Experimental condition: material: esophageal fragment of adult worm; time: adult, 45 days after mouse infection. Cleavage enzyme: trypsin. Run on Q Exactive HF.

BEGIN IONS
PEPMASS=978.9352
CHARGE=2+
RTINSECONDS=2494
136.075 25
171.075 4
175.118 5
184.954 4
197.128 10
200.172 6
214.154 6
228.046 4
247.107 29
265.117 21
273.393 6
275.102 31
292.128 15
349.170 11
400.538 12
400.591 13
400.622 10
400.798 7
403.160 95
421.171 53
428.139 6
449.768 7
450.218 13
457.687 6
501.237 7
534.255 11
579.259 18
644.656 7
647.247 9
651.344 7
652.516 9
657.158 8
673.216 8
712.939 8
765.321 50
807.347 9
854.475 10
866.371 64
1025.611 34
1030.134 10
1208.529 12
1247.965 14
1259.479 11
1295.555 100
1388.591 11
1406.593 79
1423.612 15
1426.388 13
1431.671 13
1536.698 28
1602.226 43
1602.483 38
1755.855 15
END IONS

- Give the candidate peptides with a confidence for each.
  EYQIQSNDITGEETSDK (0.99)

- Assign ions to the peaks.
  136.075 immonium Y; 265.117 a2; 275.102 b2-H2O; 292.128 int YQ; 349.170 y3; 403.160 b3-H2O; 421.171 b3; 450.218 y4; 534.255 b4; 579.259 y5; 765.321 y7; 866.371 y8; 1208.529 y11; 1295.555 y12; 1406.593 y13-NH3; 1423.612 y13; 1536.698 y14

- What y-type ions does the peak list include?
  y3, y4, y5, y7, y8, y11, y12, y13 and y14.